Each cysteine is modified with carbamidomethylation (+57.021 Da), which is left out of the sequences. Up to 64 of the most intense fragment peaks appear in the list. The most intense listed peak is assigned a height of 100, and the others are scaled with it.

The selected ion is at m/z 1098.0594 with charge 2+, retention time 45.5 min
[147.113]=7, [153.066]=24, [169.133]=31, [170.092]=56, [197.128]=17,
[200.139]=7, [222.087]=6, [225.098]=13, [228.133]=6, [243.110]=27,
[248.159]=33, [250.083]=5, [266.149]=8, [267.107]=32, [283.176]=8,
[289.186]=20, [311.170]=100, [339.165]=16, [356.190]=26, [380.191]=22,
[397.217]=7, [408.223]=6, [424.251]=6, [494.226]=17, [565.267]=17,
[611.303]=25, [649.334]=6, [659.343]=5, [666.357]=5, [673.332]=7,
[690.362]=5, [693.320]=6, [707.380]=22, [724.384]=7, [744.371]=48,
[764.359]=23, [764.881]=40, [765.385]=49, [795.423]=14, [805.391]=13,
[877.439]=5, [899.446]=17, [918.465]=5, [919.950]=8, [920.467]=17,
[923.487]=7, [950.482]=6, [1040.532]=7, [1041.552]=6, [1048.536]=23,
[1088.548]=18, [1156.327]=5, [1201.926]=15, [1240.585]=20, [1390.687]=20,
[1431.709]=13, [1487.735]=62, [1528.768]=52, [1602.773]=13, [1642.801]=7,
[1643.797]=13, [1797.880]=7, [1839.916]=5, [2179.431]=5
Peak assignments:
ion	m/z
y1 +K	147.113
y2 +T	248.159
y4 +MD	494.226
y5 +A	565.267
y6 +Q	693.320
y7 +A	764.359
y8 +I	877.439
y13	1390.687
y14 +P	1487.735
y14++	744.371
y17 +PVN	1797.880
y17++	899.446
b2-H2O	267.107
b3-H2O	380.191
b6-H2O	690.362
PVN internal	311.170
PVNP internal	408.223
NLPV internal	424.251
PPSSLE internal	611.303
Candidates, best first: {"[Acetyl]-QNLPVNPPSSLEIAQAMDTK": 0.90}
Modifications: acetylation on the N-terminus | Chemical formula: C94H155N25O33S | Monoisotopic mass: 2194.0940 Da | Mass error: +4.7 ppm | Intensity explained: 40%

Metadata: Sampled organism(s): Homo sapiens. Precursor fragmentation: HCD.